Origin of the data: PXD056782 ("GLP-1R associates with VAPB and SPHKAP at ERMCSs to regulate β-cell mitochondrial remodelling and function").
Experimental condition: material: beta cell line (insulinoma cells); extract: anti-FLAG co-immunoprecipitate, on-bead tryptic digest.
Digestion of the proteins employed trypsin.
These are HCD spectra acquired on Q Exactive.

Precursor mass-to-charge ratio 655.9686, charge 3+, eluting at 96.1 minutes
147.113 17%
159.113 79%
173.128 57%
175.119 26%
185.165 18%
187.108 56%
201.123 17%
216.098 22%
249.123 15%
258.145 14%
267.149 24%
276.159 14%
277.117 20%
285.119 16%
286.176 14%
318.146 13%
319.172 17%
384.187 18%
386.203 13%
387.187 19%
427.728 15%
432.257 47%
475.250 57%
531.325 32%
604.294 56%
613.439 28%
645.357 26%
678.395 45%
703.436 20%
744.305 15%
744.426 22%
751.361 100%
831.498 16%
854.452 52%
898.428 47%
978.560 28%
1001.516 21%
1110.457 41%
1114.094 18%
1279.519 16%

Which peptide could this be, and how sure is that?
SVVSQSVCDYFFEAQEK [almost certain, 99%]

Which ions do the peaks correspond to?
  751.36 y6
  159.11 a2
  475.25 y4
  604.29 y5
  187.11 b2
  898.43 y7
  216.10 internal SQ
  277.12 internal FE
  387.19 y3-NH3
  147.11 y1
  1279.52 y10
  249.12 internal FE-CO
  286.18 b3
  276.16 y2
  258.15 y2-H2O
  386.20 y3-H2O

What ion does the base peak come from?
For m/z 751.361, the assignment is y6: the last 6 residues (FEAQEK), charge 1+.

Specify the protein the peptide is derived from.
AP-3 complex subunit mu-1 (Ap3m1, P53676), residues 22 to 38.